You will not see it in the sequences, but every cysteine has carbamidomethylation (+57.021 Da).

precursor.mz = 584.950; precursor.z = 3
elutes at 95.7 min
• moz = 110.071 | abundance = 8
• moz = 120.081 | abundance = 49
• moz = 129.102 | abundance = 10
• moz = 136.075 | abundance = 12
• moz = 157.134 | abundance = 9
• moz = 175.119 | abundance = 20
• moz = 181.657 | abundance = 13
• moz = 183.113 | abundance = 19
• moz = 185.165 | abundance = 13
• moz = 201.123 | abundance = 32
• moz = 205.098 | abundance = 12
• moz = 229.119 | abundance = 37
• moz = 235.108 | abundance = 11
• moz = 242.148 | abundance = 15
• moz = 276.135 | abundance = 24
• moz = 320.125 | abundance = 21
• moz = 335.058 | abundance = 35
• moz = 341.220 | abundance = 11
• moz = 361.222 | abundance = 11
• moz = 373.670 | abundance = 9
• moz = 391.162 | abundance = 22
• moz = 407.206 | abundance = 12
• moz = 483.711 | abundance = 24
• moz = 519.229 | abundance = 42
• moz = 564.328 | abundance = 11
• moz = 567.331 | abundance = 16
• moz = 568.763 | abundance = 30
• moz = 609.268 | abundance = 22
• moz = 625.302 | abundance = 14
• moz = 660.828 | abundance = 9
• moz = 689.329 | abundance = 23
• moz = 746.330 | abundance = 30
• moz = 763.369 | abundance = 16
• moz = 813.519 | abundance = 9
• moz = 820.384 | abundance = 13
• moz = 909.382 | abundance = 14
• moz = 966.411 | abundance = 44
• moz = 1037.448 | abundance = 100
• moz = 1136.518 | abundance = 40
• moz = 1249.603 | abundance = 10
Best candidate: IDFGALVAGYHSDMTR
Probability: 99%
Mods: none
Chemical formula: C77H117N21O24S
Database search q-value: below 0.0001
Organism: Mycobacterium tuberculosis
Neutral mass: 1751.828 Da
Fragment assignments: Imm-H (110.071) | Imm-F (120.081) | Imm-Y (136.075) | y1 (175.119) | a2 (201.123) | internal-FG (205.098) | b2 (229.119) | internal-GAL (242.148) | internal-FGA (276.135) | internal-DFG (320.125) | internal-GALV (341.220) | y6²⁺ (373.670) | internal-DFGA (391.162) | y3 (407.206) | y8²⁺ (483.711) | y9²⁺ (519.229) | y10²⁺ (568.763) | y5 (609.268) | y11²⁺ (625.302) | y12²⁺ (660.828) | y13²⁺ (689.329) | y6 (746.330) | y15²⁺ (820.384) | y7 (909.382) | y8 (966.411) | y9 (1037.448) | y10 (1136.518) | y11 (1249.603)

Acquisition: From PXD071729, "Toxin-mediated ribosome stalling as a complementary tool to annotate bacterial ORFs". The biological source of the sample is Mycobacterium tuberculosis H37Rv. Enzyme: trypsin. Acquisition instrument: Orbitrap Eclipse.